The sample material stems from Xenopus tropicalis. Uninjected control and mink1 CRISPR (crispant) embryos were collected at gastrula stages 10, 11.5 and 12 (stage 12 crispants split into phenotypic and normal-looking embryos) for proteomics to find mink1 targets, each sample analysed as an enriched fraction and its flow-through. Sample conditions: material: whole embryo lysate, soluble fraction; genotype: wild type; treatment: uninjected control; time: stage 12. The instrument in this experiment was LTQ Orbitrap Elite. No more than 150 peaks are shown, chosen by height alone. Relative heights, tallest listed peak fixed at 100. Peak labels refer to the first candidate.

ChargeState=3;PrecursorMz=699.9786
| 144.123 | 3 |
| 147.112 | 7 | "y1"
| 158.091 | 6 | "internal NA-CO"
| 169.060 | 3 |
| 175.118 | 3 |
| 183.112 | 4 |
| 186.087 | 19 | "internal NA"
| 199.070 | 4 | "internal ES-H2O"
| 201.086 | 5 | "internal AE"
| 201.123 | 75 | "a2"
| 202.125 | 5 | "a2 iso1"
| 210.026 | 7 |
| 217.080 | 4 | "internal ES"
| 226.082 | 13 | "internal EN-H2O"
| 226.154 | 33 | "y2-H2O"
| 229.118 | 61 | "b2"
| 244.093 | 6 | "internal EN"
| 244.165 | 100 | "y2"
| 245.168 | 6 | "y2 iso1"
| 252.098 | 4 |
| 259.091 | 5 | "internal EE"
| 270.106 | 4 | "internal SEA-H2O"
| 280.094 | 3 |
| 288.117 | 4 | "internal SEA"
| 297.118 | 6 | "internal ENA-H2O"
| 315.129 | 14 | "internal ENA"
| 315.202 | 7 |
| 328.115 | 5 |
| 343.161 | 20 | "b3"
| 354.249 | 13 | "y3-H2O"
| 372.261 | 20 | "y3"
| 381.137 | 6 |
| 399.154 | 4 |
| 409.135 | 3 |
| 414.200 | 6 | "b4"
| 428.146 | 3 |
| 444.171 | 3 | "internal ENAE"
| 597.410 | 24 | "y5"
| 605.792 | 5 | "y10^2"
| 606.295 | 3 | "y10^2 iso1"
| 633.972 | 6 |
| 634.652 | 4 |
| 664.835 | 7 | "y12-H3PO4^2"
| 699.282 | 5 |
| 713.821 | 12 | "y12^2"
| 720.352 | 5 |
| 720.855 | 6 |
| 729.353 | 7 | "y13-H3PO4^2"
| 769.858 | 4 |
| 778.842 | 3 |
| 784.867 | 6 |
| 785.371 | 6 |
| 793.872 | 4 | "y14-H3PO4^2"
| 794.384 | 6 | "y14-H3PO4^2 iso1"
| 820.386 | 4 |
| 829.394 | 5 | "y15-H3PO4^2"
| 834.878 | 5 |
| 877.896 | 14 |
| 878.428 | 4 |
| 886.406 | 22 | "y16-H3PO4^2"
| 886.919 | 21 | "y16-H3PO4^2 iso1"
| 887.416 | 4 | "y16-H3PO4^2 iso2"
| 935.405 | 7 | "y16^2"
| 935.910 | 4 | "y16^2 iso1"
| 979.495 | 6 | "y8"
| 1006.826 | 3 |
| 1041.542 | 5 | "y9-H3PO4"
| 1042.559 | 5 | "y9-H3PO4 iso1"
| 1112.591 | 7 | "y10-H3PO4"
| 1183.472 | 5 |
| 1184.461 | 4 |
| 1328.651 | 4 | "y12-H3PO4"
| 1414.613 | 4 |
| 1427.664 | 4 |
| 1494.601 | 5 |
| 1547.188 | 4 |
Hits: {"VENAEESEAC(+57.02)TNS(+79.97)PKKPK": "good, 95%"}
PTMs: carbamidomethylation on C10 and phosphorylation on S13 | Formula: C82H137N24O36PS | Backbone bonds with an ion: 10 of 17 | Residues the ladder does not order: V1-E2, S7-E8, A9-C10, T11-S13, P14-K15